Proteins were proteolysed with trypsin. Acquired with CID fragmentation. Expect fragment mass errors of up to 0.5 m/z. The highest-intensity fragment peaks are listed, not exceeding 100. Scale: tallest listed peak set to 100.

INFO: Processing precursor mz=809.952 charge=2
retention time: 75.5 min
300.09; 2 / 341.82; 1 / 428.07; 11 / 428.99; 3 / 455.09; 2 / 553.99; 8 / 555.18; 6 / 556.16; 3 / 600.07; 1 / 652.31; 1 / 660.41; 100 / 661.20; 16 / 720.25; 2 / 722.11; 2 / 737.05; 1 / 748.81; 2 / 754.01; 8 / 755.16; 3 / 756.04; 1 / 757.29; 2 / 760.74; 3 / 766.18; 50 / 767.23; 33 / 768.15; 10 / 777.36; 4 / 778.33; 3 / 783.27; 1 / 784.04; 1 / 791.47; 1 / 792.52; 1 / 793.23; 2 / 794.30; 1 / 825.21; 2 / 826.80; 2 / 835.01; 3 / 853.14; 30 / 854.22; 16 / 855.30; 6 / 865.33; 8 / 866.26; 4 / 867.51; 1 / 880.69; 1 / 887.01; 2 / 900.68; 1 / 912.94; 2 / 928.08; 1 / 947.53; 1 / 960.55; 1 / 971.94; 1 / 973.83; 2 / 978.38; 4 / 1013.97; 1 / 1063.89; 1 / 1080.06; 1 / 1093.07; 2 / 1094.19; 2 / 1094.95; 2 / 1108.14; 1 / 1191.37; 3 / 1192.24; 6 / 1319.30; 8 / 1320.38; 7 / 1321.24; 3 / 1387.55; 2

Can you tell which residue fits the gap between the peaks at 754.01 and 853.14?
The spacing comes out at 99.13. That corresponds to valine (V), residue mass 99.07.

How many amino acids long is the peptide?
14 residues long.

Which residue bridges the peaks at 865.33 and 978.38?
With a residue mass of 113.08, leucine or isoleucine (L/I) matches the gap of 113.05.

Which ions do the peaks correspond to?
y4	428.07
y7 +PLQ	766.18
y8 +V	865.33
y9 +L	978.38
y12 +PED	1319.30
y12++	660.41
b2 +IW	300.09
b6	754.01
b7 +V	853.14
b10 +PLQ	1191.37
b12 +PV	1387.55
b7-H2O	835.01
y4 M+1	428.99
b6 M+1	755.16
b7 M+1	854.22
y8 M+1	866.26
y12 M+1	1320.38

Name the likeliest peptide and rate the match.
{"IWPEDLVPLQPVGR": "99%"}

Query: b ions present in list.
b2, b6, b7, b10 and b12.